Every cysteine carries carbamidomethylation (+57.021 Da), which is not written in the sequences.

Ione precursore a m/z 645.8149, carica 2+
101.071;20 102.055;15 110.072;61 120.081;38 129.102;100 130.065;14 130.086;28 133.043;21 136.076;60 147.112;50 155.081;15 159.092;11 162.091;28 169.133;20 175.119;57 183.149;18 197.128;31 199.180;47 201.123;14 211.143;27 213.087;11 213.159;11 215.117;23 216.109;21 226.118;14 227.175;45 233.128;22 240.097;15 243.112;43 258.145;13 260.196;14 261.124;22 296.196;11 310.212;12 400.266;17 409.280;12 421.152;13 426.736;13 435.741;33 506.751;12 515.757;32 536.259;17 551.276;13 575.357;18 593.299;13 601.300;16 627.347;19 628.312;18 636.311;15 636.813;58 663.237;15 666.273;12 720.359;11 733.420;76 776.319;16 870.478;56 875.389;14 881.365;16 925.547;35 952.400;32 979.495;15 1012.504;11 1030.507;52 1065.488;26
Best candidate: [Acetyl]-FACHSASLTVR
Chance of being right: 0.85
Alternative assignments: nothing close
Calculated monoisotopic mass: 1289.6187 Da; Bonds covered: 6 of 10; Species: Mus musculus; Neutral mass: 1289.615 Da; Order not shown by the fragments: S5-A6, S7-V10
Explained peaks:
y1+ 175.119
y5+ 575.357
y7+ 733.420
y8+ 870.478
y8++ 435.741
y9+ 1030.507
y9++ 515.757
y10++ 551.276
b2+ 261.124
b3+ 421.152
y8-H2O++ 426.736
y9-H2O+ 1012.504
y9-H2O++ 506.751
b2-H2O+ 243.112
a1+ 162.091
a2+ 233.128
precursor-H2O++ 636.813
Imm-H 110.072
Imm-F 120.081
Imm-C(cam) 133.043

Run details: Sampled organism(s): Mus musculus. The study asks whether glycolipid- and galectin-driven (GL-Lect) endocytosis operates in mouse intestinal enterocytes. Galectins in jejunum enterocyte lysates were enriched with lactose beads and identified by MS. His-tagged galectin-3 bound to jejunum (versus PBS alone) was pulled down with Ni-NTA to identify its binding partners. Sample details: strain: C57BL/6; material: jejunum enterocytes. Proteolytic enzyme: trypsin. Acquired with HCD fragmentation.